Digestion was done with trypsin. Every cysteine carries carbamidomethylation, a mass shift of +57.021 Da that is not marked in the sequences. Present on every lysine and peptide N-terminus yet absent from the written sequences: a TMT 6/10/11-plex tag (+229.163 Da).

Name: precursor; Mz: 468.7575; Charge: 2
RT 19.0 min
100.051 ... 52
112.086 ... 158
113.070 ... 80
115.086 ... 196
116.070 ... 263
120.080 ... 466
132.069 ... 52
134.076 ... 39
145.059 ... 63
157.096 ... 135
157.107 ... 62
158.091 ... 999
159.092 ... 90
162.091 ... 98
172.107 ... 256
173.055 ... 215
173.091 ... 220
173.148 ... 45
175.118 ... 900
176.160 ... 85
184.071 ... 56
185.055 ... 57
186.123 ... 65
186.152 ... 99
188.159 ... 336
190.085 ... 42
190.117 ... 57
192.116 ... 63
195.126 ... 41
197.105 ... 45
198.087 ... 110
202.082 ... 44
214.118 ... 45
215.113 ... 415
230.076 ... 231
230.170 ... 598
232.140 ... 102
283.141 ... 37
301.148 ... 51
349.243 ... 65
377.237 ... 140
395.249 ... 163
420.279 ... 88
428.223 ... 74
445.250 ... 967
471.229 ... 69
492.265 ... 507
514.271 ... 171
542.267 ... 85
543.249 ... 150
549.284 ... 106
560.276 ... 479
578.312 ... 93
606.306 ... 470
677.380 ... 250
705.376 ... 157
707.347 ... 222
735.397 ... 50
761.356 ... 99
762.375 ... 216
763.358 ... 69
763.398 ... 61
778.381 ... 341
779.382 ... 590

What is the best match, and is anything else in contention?
#1 FN[Deamidated]GGVGR: 99%

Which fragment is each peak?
{"imm(R-NH3)": 112.086, "imm(F)": 120.080, "internal N[Deamidated]G-CO": 145.059, "internal GV": 157.096, "y1-H2O": 157.107, "y1-NH3": 158.091, "y1-NH3 isotope": 159.092, "internal N[Deamidated]G": 173.055, "y1": 175.118, "internal GGV": 214.118, "y2-NH3": 215.113, "internal N[Deamidated]GG": 230.076, "tag ion": 230.170, "y2": 232.140, "a1": 349.243, "b1": 377.237, "y5-NH3": 428.223, "y5": 445.250, "b2": 492.265, "y6-NH3": 543.249, "b3": 549.284, "y6": 560.276, "a4": 578.312, "b4": 606.306, "a5": 677.380, "b5": 705.376}

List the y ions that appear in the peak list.
y1, y2, y5 and y6.

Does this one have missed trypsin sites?
No.

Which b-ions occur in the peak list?
b1, b2, b3, b4 and b5.